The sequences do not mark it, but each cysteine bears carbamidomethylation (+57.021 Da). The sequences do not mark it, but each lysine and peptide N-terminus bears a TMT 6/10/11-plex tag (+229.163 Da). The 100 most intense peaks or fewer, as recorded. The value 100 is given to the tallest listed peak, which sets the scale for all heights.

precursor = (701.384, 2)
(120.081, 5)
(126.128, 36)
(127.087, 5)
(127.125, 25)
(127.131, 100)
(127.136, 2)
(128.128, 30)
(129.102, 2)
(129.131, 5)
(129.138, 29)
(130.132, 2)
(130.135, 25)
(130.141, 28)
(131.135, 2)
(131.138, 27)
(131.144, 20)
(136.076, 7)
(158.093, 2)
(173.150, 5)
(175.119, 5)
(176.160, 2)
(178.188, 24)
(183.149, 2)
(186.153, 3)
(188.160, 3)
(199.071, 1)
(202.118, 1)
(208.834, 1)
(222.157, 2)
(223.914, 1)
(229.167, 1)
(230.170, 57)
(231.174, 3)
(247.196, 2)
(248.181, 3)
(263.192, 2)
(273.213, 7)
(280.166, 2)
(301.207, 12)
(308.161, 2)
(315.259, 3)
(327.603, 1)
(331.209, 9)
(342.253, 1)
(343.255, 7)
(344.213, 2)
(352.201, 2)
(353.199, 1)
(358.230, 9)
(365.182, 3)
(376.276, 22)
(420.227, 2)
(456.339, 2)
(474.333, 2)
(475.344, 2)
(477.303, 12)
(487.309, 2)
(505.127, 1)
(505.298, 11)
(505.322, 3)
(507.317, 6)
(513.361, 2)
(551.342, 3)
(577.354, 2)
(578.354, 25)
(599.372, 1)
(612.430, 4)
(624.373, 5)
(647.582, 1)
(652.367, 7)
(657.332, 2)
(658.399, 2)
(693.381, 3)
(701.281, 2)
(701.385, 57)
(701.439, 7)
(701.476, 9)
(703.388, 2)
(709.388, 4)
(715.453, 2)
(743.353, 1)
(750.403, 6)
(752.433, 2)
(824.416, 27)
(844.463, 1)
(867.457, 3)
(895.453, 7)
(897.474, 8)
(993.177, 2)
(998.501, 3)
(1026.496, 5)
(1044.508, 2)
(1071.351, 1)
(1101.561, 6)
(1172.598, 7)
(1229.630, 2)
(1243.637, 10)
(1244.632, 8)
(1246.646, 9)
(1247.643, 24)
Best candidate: AGFFGDAMK
Est. probability: 0.99
Other candidates: -
Elemental formula: C59[13C]8H102N12[15N]2O16S | Theoretical neutral mass: 1400.7528 Da | Share of listed intensity explained: 74% | Bonds covered: 8 of 8 | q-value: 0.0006 | Protein: Basement membrane-specific heparan sulfate proteoglycan core protein (HSPG2, P98160) | Protein positions: 797-805 | Protein's organism: Homo sapiens | Observed mass: 1400.753 Da
Assignments: 376.276 y1; 507.317 y2; 578.354 y3; 693.381 y4; 750.403 y5; 897.474 y6; 1101.561 y8; 301.207 b1; 358.230 b2; 505.298 b3; 652.367 b4; 709.388 b5; 824.416 b6; 895.453 b7; 1026.496 b8; 273.213 a1; 477.303 a3; 624.373 a4; 867.457 a7; 998.501 a8; 701.385 p²⁺; 120.081 imm. F; 230.170 tag ion; 126.128 reporter ion; 127.125 reporter ion; 127.131 reporter ion; 127.136 reporter ion; 128.128 reporter ion; 129.131 reporter ion; 129.138 reporter ion; 130.132 reporter ion; 130.135 reporter ion; 130.141 reporter ion; 131.135 reporter ion; 131.138 reporter ion; 131.144 reporter ion; 231.174 tag ion+i

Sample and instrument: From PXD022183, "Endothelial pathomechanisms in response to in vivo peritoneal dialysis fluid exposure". Species: Homo sapiens. Digestion was done with trypsin. Measured on Q Exactive (HCD).